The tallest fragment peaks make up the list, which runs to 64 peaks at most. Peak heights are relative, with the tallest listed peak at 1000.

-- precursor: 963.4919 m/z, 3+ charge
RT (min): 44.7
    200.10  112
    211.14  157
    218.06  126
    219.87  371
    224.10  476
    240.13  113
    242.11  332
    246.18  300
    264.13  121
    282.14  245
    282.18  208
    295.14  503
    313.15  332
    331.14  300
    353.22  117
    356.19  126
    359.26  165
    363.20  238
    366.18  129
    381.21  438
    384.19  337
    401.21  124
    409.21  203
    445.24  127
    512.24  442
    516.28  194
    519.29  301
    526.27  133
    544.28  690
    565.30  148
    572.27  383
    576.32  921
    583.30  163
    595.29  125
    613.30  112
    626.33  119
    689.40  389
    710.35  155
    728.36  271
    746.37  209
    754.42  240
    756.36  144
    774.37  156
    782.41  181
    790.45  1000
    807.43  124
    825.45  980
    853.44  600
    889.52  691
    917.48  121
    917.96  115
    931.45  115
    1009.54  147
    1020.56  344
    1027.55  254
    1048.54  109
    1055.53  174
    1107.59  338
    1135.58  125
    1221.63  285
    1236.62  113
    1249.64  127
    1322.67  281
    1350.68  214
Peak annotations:
246.18 y2 +VK
359.26 y3 +L
519.29 y4 +C[Carbamidomethyl]
576.32 y5 +G
689.40 y6 +L
790.45 y7 +T
889.52 y8 +V
1020.56 y9 +M
1107.59 y10 +S
1221.63 y11 +N
1322.67 y12 +T
931.45 y18^2+
583.30 b6
746.37 b7 +Y
1027.55 b10 +PLA
282.14 b3-H2O
565.30 b6-H2O
728.36 b7-H2O
1009.54 b10-H2O
282.18 internal PLA
331.14 internal LGC[Carbamidomethyl]
381.21 internal PPSV
445.24 internal YPLA
544.28 internal PPSVY
Likeliest peptide: TTPPSVYPLAPGS[Formyl]AAQTNSMVTLGC[Carbamidomethyl]LVK (confidence 35%) or TTPPSVYPLAPGSAAQT[Formyl]NSMVTLGC[Carbamidomethyl]LVK (confidence 35%) or TTPPSVYPLAPGSAAQTNS[Formyl]MVTLGC[Carbamidomethyl]LVK (confidence 15%)
Neutral mass: 2887.454 Da

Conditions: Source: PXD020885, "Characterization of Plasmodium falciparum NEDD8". The biological material was derived from Saccharomyces cerevisiae. Conditions of this sample: strain: BY4741; material: anti-HA immunoprecipitate of cell lysate; genotype: rub1 deletion expressing HA-tagged yeast Rub1; treatment: anti-HA immunoprecipitation; medium: YPD; extract: in-gel tryptic digest. The enzyme used for digestion was trypsin. The instrument in this experiment was Q Exactive HF; ions were fragmented by HCD.